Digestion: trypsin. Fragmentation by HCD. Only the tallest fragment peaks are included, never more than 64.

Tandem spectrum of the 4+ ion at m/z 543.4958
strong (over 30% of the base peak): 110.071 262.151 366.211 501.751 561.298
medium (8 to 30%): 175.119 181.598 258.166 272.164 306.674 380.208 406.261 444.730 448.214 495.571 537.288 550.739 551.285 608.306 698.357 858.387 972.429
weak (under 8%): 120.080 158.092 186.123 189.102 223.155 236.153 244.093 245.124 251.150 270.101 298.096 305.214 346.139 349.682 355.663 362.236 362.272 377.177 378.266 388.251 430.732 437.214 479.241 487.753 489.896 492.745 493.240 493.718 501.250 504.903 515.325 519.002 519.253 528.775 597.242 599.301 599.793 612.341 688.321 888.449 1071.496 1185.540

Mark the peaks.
{"175.119": "y1", "262.151": "y2", "377.177": "y3", "448.214": "y4", "561.298": "y5", "698.357": "y6", "349.682": "y6^2", "858.387": "y7", "972.429": "y8", "1071.496": "y9", "1185.540": "y10", "406.261": "b1", "272.164": "b2^2", "355.663": "b3^2", "493.718": "b5^2", "550.739": "b6^2", "158.092": "y1-17", "245.124": "y2-17", "612.341": "b3-98", "306.674": "b3-98^2", "380.208": "b4-98^2", "888.449": "b5-98", "444.730": "b5-98^2", "501.751": "b6-98^2", "551.285": "b7-98^2", "608.306": "b8-98^2", "688.321": "b9-98^2", "378.266": "a1", "515.325": "a2", "519.002": "prec-98^4", "223.155": "int. HL-28", "244.093": "int. EN", "251.150": "int. HL", "270.101": "int. C[Carbamidomethyl]H-28", "298.096": "int. C[Carbamidomethyl]H", "437.214": "int. HLAD", "110.071": "Imm-H", "120.080": "Imm-F", "305.214": "cleaved tag", "519.253": "prec-98^4+i"}

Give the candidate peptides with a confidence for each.
- [TMTpro]-THS[Phospho]FENVNC[Carbamidomethyl]HLADSR | 95%

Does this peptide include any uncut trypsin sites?
The peptide contains none.

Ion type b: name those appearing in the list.
b1, b2, b3, b5 and b6.